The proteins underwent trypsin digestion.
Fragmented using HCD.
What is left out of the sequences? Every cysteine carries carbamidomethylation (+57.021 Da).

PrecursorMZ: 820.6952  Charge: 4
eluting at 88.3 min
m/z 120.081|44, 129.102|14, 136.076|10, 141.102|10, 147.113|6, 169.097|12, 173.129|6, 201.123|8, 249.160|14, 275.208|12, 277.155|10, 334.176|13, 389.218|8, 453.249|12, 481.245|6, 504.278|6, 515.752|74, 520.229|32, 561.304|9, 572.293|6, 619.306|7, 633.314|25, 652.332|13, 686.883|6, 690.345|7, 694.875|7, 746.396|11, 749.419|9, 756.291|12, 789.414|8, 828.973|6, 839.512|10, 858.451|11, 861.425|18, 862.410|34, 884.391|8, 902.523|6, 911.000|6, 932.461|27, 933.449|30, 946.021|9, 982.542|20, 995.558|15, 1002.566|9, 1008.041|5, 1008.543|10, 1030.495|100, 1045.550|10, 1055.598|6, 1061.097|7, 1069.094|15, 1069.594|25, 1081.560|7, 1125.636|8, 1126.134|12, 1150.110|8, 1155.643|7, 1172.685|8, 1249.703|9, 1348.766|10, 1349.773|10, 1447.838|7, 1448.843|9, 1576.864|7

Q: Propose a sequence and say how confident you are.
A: LYGFPYKIPAVVVEKDAVFIPAGWDNDKK (prob. 0.99)

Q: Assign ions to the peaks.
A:
- 120.081: Imm-F
- 129.102: y(1)-H2O
- 136.076: Imm-Y
- 141.102: int(PA-CO)
- 147.113: y(1)
- 169.097: int(PA)
- 249.160: a(2)
- 275.208: y(2)
- 277.155: b(2)
- 334.176: b(3)
- 389.218: int(PYK)
- 453.249: a(4)
- 481.245: b(4)
- 504.278: y(4)
- 515.752: y(9)++
- 572.293: y(10)++
- 619.306: y(5)
- 862.410: y(7)
- 933.449: y(8)
- 946.021: b(17)++
- 982.542: b(8)
- 995.558: b(18)++
- 1030.495: y(9)
- 1069.094: b(19)++
- 1069.594: b(19)++ 13C
- 1125.636: b(20)++
- 1126.134: b(20)++ 13C
- 1249.703: b(11)
- 1348.766: b(12)
- 1349.773: b(12) 13C
- 1447.838: b(13)
- 1448.843: b(13) 13C
- 1576.864: b(14)
Further peaks fit a co-eluting peptide: VTVM[+15.9949]STINPTKDLLADLIGCQR, charge 3, m/z 821.10; its peaks: b(2) 201.123, y(4) 520.229, y(5) 633.314, y(6) 746.396, y(7) 861.425, y(8) 932.461, y(9) 1045.550